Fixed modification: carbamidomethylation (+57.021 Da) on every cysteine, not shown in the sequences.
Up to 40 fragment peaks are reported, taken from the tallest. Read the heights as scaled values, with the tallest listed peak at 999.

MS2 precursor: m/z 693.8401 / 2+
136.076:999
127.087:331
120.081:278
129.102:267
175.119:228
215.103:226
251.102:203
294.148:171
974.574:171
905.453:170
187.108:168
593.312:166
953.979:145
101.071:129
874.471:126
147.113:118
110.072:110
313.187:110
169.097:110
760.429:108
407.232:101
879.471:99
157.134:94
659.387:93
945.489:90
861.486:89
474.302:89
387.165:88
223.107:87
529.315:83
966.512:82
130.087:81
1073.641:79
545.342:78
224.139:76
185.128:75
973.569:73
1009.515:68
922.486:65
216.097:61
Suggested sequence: VDYSSAK(+43.01)WLM(+15.99)K
Match confidence: very likely
Elemental formula: C62H95N15O19S | Theoretical neutral mass: 1385.6649 Da | Error: +0.5 ppm | Intensity explained: 45% | Bonds covered: 7 of 10 | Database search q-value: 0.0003 | From protein: Myosin motor domain-containing protein (DPMN_026642, A0A9D4RDQ0) | Taxon: Dreissena polymorpha
Peaks accounted for:
- immonium Y, 136.076
- y1-H2O, 129.102
- b2, 215.103
- y2, 294.148
- y7-NH3, 905.453
- a2, 187.108
- y4, 593.312
- y1, 147.113
- y3, 407.232
- y4-CH4SO, 529.315
- y1-NH3, 130.087
- y8, 1009.515
- y7, 922.486

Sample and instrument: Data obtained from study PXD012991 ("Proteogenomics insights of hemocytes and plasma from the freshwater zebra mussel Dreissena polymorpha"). Species: Dreissena polymorpha. Digest: trypsin. Measurements were performed with Q Exactive as the instrument.